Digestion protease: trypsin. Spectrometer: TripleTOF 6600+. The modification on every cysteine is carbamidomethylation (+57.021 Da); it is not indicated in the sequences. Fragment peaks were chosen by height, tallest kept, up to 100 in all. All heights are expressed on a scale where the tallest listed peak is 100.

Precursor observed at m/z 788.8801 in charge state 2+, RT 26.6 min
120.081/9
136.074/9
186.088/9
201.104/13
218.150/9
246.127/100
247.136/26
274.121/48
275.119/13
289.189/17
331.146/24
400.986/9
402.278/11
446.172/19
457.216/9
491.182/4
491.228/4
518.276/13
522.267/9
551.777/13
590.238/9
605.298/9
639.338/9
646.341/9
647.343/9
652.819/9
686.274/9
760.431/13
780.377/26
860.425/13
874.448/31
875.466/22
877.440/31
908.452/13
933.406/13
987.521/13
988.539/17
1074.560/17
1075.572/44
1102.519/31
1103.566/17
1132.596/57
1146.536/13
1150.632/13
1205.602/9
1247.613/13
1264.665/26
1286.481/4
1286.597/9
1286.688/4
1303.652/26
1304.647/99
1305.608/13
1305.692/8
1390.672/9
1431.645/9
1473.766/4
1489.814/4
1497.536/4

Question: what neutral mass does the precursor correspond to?
That works out to 1575.746 Da: (m/z − 1.00728) × 2.

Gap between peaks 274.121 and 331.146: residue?
The match is glycine (G): gap 57.025, residue mass 57.021.

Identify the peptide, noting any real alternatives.
CLGDGSIDLEDLAAK
How sure: high

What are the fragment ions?
m/z 218.150: y2
m/z 289.189: y3
m/z 402.278: y4
m/z 646.341: y6
m/z 874.448: y8
m/z 987.521: y9
m/z 1074.560: y10
m/z 1303.652: y13
m/z 274.121: b2
m/z 331.146: b3
m/z 446.172: b4
m/z 1286.597: y13-NH3
m/z 246.127: a2
m/z 780.377: precursor-NH3²⁺

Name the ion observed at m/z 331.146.
Ion: b3. m/z: 331.146. Corresponds to the first 3 residues (CLG), charge 1+.

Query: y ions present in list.
y2, y3, y4, y6, y8, y9, y10 and y13.

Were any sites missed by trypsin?
None were missed.

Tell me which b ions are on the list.
b2, b3 and b4.